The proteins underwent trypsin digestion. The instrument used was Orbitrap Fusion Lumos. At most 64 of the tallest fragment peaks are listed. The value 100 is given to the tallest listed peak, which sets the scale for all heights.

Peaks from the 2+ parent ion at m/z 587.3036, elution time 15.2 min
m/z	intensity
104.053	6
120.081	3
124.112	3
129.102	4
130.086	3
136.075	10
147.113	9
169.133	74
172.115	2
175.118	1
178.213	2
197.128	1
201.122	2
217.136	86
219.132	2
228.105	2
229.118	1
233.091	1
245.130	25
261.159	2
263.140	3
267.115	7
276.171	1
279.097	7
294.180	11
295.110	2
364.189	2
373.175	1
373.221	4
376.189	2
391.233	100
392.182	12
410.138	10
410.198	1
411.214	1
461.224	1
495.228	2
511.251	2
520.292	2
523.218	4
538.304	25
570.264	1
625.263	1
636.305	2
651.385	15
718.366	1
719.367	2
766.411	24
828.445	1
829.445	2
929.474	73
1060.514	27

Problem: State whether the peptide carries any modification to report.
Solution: No, none.

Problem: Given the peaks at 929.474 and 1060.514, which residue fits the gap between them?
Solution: Subtraction gives 131.040, which matches the residue mass of methionine (M) (131.040).

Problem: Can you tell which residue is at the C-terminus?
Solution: The residue is lysine (K).

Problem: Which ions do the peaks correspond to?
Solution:
| m/z | ion |
|---|---|
| 147.11 | y1 +K |
| 294.18 | y2 +F |
| 391.23 | y3 +P |
| 538.30 | y4 +F |
| 651.39 | y5 +I |
| 766.41 | y6 +D |
| 929.47 | y7 +Y |
| 1060.51 | y8 +M |
| 245.13 | b2 +IM |
| 523.22 | b4 +YD |
| 636.31 | b5 +I |
| 129.10 | y1-H2O |
| 130.09 | y1-NH3 |
| 276.17 | y2-H2O |
| 373.22 | y3-H2O |
| 520.29 | y4-H2O |
| 217.14 | a2 |
| 495.23 | a4 |
| 201.12 | internal-DI-CO |
| 229.12 | internal-DI |
| 261.16 | internal-IF |
| 267.12 | internal-MY-CO |
| 279.10 | internal-YD |
| 295.11 | internal-MY |
| 392.18 | internal-YDI |
| 410.14 | internal-MYD |
| 104.05 | M immonium |
| 120.08 | F immonium |
| 136.08 | Y immonium |

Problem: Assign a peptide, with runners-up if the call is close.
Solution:
1. IMYDIFPFK | near certain

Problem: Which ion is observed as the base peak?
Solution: Identity of m/z 391.233: y3 - the last 3 residues (PFK), charge 1+.

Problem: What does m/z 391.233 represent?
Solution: That peak, m/z 391.233, is y3: the last 3 residues (PFK), charge 1+.